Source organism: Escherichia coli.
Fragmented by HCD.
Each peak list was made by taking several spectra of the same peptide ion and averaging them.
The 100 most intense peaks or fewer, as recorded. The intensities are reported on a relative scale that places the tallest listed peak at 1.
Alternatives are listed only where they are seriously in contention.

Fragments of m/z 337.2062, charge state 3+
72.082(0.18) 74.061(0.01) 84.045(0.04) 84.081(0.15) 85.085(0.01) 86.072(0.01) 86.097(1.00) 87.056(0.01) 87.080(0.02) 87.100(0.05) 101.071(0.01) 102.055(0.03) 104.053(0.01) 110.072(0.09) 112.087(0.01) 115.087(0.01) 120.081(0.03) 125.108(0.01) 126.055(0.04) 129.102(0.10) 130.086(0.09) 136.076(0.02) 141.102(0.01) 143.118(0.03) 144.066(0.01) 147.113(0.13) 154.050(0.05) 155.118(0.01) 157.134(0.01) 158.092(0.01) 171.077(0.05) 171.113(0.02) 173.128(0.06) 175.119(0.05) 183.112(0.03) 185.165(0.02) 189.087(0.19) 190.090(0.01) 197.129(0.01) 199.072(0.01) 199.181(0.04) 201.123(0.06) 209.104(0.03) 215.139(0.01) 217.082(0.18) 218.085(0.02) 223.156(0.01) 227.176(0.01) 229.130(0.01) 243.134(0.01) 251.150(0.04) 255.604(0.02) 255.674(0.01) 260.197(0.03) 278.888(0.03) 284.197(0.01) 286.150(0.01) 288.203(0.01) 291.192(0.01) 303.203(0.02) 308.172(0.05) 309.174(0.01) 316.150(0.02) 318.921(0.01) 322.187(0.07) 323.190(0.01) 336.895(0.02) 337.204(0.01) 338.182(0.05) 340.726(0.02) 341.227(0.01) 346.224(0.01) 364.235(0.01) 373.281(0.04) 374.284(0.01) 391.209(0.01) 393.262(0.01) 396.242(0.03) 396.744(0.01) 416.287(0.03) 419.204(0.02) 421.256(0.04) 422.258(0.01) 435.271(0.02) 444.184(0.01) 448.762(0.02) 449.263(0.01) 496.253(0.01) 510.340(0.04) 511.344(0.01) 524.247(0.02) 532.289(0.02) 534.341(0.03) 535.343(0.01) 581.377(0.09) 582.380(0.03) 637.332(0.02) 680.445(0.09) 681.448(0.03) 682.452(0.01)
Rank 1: LSEVAHLLK - 99%
Molecular formula: C46H80N12O13; Calculated mass: 1008.5968 Da; From protein: Alanine--tRNA ligase (alaS, P00957); Location: 714-722; Organism: Escherichia coli; Order not shown by the fragments: none
What each peak is: 72.082 immonium V; 74.061 y1++; 84.045 immonium E-H2O; 84.081 immonium K-NH3; 85.085 immonium K-NH3 isotope; 86.097 immonium L/I; 87.100 immonium L/I isotope; 102.055 immonium E; 110.072 immonium H; 129.102 y1-H2O; 130.086 y1-NH3; 143.118 int. VA-CO; 147.113 y1; 171.113 int. VA; 173.128 a2; 183.112 b2-H2O; 189.087 int. SE-CO; 190.090 int. SE-CO isotope; 199.072 int. SE-H2O; 199.181 int. LL-CO; 201.123 b2; 209.104 int. AH; 217.082 int. SE; 218.085 int. SE isotope; 223.156 int. HL-CO; 227.176 int. LL; 251.150 int. HL; 255.674 y4++; 260.197 y2; 291.192 y5++; 308.172 int. VAH; 309.174 int. VAH isotope; 316.150 int. SEV; 322.187 int. AHL; 323.190 int. AHL isotope; 337.204 prec+++; 340.726 y6++; 341.227 y6++ isotope; 364.235 int. HLL; 373.281 y3; 374.284 y3 isotope; 396.242 y7-H2O++; 396.744 y7-H2O++ isotope; 421.256 int. VAHL; 422.258 int. VAHL isotope; 435.271 int. AHLL; 448.762 y8++; 449.263 y8++ isotope; 510.340 y4; 511.344 y4 isotope; 581.377 y5; 582.380 y5 isotope; 637.332 b6; 680.445 y6; 681.448 y6 isotope; 682.452 y6 2nd isotope